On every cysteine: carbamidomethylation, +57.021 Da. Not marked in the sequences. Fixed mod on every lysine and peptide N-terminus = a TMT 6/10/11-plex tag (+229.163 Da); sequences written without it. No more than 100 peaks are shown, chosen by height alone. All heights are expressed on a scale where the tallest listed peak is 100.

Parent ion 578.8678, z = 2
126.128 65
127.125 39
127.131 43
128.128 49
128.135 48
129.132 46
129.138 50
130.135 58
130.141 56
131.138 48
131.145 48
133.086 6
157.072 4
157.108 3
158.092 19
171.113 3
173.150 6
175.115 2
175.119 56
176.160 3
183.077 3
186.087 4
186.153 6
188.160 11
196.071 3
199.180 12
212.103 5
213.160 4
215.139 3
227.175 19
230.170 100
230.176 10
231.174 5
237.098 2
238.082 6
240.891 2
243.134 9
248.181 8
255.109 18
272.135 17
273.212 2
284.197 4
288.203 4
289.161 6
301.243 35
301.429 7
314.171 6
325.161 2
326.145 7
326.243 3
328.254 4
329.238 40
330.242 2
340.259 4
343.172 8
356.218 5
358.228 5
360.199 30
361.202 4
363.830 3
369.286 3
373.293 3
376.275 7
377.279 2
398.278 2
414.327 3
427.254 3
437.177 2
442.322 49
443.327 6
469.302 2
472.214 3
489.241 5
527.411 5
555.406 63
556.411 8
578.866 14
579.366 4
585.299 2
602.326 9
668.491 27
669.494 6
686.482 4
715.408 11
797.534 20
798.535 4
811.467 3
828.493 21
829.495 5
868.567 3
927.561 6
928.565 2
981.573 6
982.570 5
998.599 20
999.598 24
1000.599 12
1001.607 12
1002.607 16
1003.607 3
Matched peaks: [(175.119, "y1 +R"), (289.161, "y2 +N"), (360.199, "y3 +A"), (489.241, "y4 +E"), (602.326, "y5 +L"), (715.408, "y6 +L"), (828.493, "y7 +L"), (329.238, "b1 +V"), (442.322, "b2 +L"), (555.406, "b3 +L"), (668.491, "b4 +L"), (797.534, "b5 +E"), (868.567, "b6 +A"), (157.108, "y1-H2O"), (158.092, "y1-NH3"), (272.135, "y2-NH3"), (343.172, "y3-NH3"), (472.214, "y4-NH3"), (585.299, "y5-NH3"), (811.467, "y7-NH3"), (301.243, "a1"), (414.327, "a2"), (527.411, "a3"), (578.866, "parent++"), (186.087, "internal-AN"), (199.180, "internal-LL-CO"), (215.139, "internal-LE-CO"), (227.175, "internal-LL"), (243.134, "internal-LE"), (314.171, "internal-LEA"), (340.259, "internal-LLL"), (356.218, "internal-LLE"), (427.254, "internal-LLEA"), (469.302, "internal-LLLE"), (230.170, "tag ion"), (126.128, "reporter"), (127.125, "reporter"), (127.131, "reporter"), (128.128, "reporter"), (128.135, "reporter"), (129.132, "reporter"), (129.138, "reporter"), (130.135, "reporter"), (130.141, "reporter"), (131.138, "reporter"), (131.145, "reporter"), (231.174, "tag ion 13C"), (330.242, "b1 13C"), (361.202, "y3 13C"), (443.327, "b2 13C"), (556.411, "b3 13C"), (579.366, "parent++ 13C"), (669.494, "b4 13C"), (798.535, "b5 13C"), (829.495, "y7 13C")]
First choice: VLLLEANR (99%)
Mods: only the fixed ones
Chemical formula: C49[13C]4H94N13[15N]O14
Calculated monoisotopic mass: 1155.7178 Da
Error: +2.8 ppm
Matched intensity: 82%
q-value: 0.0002
Stretches of unproven order: none

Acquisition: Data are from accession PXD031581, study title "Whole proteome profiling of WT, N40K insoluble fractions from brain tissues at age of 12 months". Taxon: Mus musculus. The proteins underwent trypsin digestion. MS2 spectra: HCD, acquired on Q Exactive HF.